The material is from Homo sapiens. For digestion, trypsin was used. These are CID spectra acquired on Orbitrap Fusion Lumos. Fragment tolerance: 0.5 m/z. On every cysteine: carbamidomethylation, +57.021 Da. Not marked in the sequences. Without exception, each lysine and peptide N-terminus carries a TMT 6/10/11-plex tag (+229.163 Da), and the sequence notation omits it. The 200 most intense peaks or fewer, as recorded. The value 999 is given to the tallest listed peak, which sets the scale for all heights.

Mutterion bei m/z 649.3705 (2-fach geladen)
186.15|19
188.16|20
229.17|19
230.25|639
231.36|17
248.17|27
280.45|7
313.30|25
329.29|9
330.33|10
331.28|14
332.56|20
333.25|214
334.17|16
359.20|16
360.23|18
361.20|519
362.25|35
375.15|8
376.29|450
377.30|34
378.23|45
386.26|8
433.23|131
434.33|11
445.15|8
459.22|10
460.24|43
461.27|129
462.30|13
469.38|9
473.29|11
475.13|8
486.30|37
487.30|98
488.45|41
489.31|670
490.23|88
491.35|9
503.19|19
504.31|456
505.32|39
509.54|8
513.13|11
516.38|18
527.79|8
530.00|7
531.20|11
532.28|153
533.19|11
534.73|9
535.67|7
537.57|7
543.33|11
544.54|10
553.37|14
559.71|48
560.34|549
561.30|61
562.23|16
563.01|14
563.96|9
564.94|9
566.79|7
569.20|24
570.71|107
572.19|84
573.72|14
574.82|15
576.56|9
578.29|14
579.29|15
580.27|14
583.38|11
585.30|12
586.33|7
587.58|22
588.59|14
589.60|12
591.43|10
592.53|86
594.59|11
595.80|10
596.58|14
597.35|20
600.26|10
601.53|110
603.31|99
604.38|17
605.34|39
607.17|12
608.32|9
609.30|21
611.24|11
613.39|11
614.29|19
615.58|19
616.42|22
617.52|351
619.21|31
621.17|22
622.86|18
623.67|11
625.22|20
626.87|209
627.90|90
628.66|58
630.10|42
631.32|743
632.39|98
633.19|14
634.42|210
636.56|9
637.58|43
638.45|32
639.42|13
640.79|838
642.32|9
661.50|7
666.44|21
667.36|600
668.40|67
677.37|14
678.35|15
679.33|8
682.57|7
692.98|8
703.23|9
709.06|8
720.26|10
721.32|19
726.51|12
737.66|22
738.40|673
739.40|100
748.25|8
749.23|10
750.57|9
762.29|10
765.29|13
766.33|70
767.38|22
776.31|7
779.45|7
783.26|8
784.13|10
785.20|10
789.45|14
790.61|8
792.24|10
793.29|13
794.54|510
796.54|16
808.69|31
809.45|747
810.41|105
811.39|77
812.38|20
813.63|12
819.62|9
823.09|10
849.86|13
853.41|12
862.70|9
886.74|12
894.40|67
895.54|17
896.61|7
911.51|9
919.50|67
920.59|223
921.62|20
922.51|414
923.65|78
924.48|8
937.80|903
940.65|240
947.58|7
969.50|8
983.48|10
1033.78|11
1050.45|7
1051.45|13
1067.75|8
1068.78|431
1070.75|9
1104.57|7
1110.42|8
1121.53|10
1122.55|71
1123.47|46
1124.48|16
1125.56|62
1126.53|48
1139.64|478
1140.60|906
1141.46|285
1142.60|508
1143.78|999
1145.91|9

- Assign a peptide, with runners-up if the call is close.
  MQAAYQK, 0.99

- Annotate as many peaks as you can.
  376.29 (y1) | 504.31 (y2) | 667.36 (y3) | 738.40 (y4) | 809.45 (y5) | 361.20 (b1) | 489.31 (b2) | 560.34 (b3) | 631.32 (b4) | 794.54 (b5) | 922.51 (b6) | 486.30 (y2-H2O) | 487.30 (y2-NH3) | 919.50 (y6-H2O) | 920.59 (y6-NH3) | 333.25 (a1) | 461.27 (a2) | 532.28 (a3) | 603.31 (a4) | 362.25 (b1 isotope) | 377.30 (y1 isotope) | 488.45 (y2-NH3 isotope) | 490.23 (b2 isotope) | 505.32 (y2 isotope) | 561.30 (b3 isotope) | 632.39 (b4 isotope) | 668.40 (y3 isotope) | 739.40 (y4 isotope) | 810.41 (y5 isotope) | 921.62 (y6-NH3 isotope) | 923.65 (b6 isotope)

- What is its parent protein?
  Hemoglobin subunit delta (HBD, P02042), residues 127 to 133.

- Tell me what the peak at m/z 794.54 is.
  The annotation at m/z 794.54 is b5, which stands for the first 5 residues (MQAAY), charge 1+.